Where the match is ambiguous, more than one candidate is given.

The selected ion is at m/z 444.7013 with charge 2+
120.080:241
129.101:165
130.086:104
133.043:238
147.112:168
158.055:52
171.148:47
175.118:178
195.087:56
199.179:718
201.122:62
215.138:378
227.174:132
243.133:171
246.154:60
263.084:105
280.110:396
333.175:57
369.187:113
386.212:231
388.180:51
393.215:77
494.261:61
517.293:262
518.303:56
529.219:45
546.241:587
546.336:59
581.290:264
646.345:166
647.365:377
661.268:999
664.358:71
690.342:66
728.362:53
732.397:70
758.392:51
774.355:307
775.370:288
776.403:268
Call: C(cam)FSTM(ox)VK
Chance of being right: 0.99
Other candidates: none
PTMs: carbamidomethylation on C1 and oxidation on M5
Elemental formula: C37H61N9O12S2
Calculated monoisotopic mass: 887.3881 Da
Bonds covered: 5 of 6
Protein: Ubiquitin carboxyl-terminal hydrolase 47 (CELE_T05H10.1, Q22240)
Position in protein: 783-789
Neutral mass: 887.388 Da
Order not fixed by the main ion series: M5-V6
Fragment annotation:
y1: 147.112
y3: 393.215
y4: 494.261
y5: 581.290
y6: 728.362
y1-H2O: 129.101
y1-NH3: 130.086
y5-CH4SO: 517.293
y6-CH4SO: 664.358
a1: 133.043
a2: 280.110
imm F: 120.080

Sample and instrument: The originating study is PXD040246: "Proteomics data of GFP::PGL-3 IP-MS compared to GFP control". The sample material stems from Caenorhabditis elegans. Recorded for this sample: material: embryos; treatment: heat stress (26 °C); extract: GFP-Trap immunoprecipitation. The protease here was trypsin. How were the spectra acquired? On Orbitrap Exploris 480, using HCD.